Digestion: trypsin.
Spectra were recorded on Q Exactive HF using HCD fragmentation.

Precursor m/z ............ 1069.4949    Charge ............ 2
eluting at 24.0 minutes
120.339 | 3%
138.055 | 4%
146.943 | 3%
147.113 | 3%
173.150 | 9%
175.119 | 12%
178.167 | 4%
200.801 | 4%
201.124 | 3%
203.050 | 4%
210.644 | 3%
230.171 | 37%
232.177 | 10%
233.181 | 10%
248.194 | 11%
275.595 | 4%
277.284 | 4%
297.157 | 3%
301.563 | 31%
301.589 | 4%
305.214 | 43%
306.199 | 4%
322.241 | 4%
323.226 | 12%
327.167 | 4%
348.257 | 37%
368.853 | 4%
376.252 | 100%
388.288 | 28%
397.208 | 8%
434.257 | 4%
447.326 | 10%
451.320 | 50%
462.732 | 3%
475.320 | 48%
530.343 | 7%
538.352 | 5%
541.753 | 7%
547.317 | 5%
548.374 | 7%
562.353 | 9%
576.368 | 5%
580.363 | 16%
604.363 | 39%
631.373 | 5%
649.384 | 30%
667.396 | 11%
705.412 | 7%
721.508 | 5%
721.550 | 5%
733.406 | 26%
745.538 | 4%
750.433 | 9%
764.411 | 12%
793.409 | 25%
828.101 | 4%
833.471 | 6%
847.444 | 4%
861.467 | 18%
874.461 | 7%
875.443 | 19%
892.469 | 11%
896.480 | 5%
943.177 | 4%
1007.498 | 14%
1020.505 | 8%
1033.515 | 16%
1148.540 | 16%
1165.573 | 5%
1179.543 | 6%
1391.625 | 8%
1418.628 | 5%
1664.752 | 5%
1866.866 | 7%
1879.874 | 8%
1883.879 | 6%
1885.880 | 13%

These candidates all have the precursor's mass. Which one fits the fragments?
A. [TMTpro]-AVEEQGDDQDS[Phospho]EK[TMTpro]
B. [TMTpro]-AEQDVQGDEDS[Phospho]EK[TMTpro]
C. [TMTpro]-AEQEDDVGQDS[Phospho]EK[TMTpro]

A
The number of matched b and y ions is 10 for A, 5 for B and 5 for C.

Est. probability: 0.99
Fragment matches: 451.32 -> y(1) | 580.36 -> y(2) | 376.25 -> b(1) | 475.32 -> b(2) | 604.36 -> b(3) | 733.41 -> b(4) | 861.47 -> b(5) | 1033.52 -> b(7) | 1148.54 -> b(8) | 1391.63 -> b(10) | 562.35 -> y(2)-H2O | 649.38 -> y(3)-H3PO4 | 764.41 -> y(4)-H3PO4 | 892.47 -> y(5)-H3PO4 | 1007.50 -> y(6)-H3PO4 | 1179.54 -> y(8)-H3PO4 | 1664.75 -> y(12)-H3PO4 | 348.26 -> a(1) | 447.33 -> a(2) | 576.37 -> a(3) | 705.41 -> a(4) | 833.47 -> a(5) | 1020.51 -> p-H3PO4^2 | 305.21 -> intact tag